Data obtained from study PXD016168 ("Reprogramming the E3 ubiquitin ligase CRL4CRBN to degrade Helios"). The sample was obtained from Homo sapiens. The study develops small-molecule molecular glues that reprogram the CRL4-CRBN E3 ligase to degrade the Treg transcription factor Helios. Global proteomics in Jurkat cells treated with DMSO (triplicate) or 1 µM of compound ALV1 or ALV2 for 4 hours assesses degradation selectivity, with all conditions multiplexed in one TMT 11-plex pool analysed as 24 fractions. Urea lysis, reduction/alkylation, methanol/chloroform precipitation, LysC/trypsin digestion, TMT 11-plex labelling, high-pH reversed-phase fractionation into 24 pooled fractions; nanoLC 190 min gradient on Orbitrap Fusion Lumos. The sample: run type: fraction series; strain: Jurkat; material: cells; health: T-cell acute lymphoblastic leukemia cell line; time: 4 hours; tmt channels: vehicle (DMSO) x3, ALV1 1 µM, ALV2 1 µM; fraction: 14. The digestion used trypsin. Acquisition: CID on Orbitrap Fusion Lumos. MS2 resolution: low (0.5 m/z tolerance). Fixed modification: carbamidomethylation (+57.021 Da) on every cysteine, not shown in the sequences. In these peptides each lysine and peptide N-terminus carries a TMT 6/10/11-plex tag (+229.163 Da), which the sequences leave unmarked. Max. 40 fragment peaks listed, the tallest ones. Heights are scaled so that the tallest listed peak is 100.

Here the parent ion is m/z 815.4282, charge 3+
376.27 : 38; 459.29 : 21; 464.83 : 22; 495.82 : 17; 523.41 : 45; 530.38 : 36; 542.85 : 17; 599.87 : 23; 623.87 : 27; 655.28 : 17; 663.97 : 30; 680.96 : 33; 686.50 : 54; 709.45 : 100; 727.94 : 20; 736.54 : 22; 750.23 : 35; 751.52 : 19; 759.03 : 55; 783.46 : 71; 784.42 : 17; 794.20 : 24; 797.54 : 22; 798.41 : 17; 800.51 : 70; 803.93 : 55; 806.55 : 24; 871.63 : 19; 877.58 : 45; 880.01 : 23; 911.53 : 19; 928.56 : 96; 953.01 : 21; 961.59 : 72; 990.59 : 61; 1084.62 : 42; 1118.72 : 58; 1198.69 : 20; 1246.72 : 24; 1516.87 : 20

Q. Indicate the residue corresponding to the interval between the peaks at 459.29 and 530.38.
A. Here the gap is 71.09, a match for alanine (A) with its residue mass of 71.04.

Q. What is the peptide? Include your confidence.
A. TQAPSYLQQNGVQNYM[Oxidation]K [high, 99%]

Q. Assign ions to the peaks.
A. {"y1": 376.27, "b2": 459.29, "y5^2": 464.83, "b7^2": 495.82, "y2": 523.41, "b3": 530.38, "y7^2": 542.85, "y8^2": 599.87, "b9^2": 623.87, "y9^2": 663.97, "b10^2": 680.96, "y3": 686.50, "b11^2": 709.45, "y10^2": 727.94, "b12-18^2": 750.23, "b12^2": 759.03, "y4-17": 783.46, "y4": 800.51, "b6": 877.58, "b14^2": 880.01, "y5-17": 911.53, "y5": 928.56, "b15^2": 961.59, "b7": 990.59, "y7": 1084.62, "b8": 1118.72, "y8": 1198.69, "b9": 1246.72, "b12": 1516.87}

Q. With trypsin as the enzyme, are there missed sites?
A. Count: 0.

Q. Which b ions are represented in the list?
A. b2, b3, b6, b7, b8, b9, b10, b11, b12, b14 and b15.

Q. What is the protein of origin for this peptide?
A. Cullin-5 (CUL5, Q93034), residues 216 to 232.